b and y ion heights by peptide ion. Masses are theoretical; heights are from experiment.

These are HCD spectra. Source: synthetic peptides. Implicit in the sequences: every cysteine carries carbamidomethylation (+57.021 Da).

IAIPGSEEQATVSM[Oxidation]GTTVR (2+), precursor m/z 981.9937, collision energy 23
• 1665.775	30 <y16>
• 1295.626	10 <y12>
• 1196.616	20 <b12>
• 1166.583	20 <y11>
• 1038.525	20 <y10>
• 996.500	20 <b10>
• 967.488	30 <y9>
• 925.463	20 <b9>
• 889.933	110 <y17^2+>
• 866.440	20 <y8>
• 833.391	999 <y16^2+>
• 767.372	70 <y7>
• 533.304	10 <y5>
• 298.213	20 <b3>
• 185.128	20 <b2>
• 175.119	20 <y1>

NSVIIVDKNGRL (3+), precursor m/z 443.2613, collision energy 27
• 914.542	120 <y8>
• 801.458	290 <y7>
• 702.389	200 <y6>
• 607.367	240 <y11^2+>
• 587.362	110 <y5>
• 563.851	340 <y10^2+>
• 514.317	999 <y9^2+>
• 459.267	160 <y4>
• 457.775	789 <y8^2+>
• 414.235	20 <b4>
• 401.233	390 <y7^2+>
• 351.698	70 <y6^2+>
• 345.224	60 <y3>
• 301.151	80 <b3>
• 294.185	70 <y5^2+>
• 202.082	150 <b2>
• 132.102	70 <y1>

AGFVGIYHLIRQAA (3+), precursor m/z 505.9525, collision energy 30
• 1141.648	50 <y10>
• 971.542	160 <y8>
• 808.479	220 <y7>
• 722.907	300 <y13^2+>
• 713.901	10 <b13^2+>
• 694.396	160 <y12^2+>
• 678.383	30 <b12^2+>
• 671.420	250 <y6>
• 620.862	599 <y11^2+>
• 614.353	10 <b11^2+>
• 571.327	999 <y10^2+>
• 558.336	190 <y5>
• 545.308	10 <b6>
• 542.817	60 <y9^2+>
• 486.275	240 <y8^2+>
• 445.252	120 <y4>
• 404.743	220 <y7^2+>
• 375.203	40 <b4>
• 289.151	10 <y3>
• 276.134	240 <b3>
• 161.092	20 <y2>
• 129.066	80 <b2>

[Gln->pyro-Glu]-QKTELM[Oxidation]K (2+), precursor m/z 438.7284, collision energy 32
• 730.344	90 <b6>
• 637.323	529 <y5>
• 583.309	310 <b5>
• 536.275	220 <y4>
• 470.225	280 <b4>
• 407.232	779 <y3>
• 341.182	210 <b3>
• 294.148	430 <y2>
• 240.134	999 <b2>
• 147.113	909 <y1>

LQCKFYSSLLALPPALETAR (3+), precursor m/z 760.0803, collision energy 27
• 1424.761	60 <b12>
• 1311.677	80 <b11>
• 1240.639	20 <b10>
• 1127.555	60 <b9>
• 1038.594	110 <y10>
• 1014.471	20 <b8>
• 967.557	90 <y9>
• 854.473	999 <y8>
• 840.407	20 <b6>
• 757.420	100 <y7>
• 677.344	10 <b5>
• 660.367	20 <y6>
• 656.342	90 <b11^2+>
• 620.823	120 <b10^2+>
• 564.281	110 <b9^2+>
• 507.739	40 <b8^2+>
• 484.282	20 <y9^2+>
• 427.740	430 <y8^2+>
• 402.181	10 <b3>
• 379.214	40 <y7^2+>
• 242.150	30 <b2>
• 175.119	20 <y1>

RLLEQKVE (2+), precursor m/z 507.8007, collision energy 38
• 768.473	769 <b6>
• 640.378	999 <b5>
• 512.319	989 <b4>
• 434.274	579 <b7^2+>
• 384.740	10 <b6^2+>
• 383.277	470 <b3>
• 375.224	60 <y3>
• 270.192	110 <b2>
• 247.129	210 <y2>
• 148.060	220 <y1>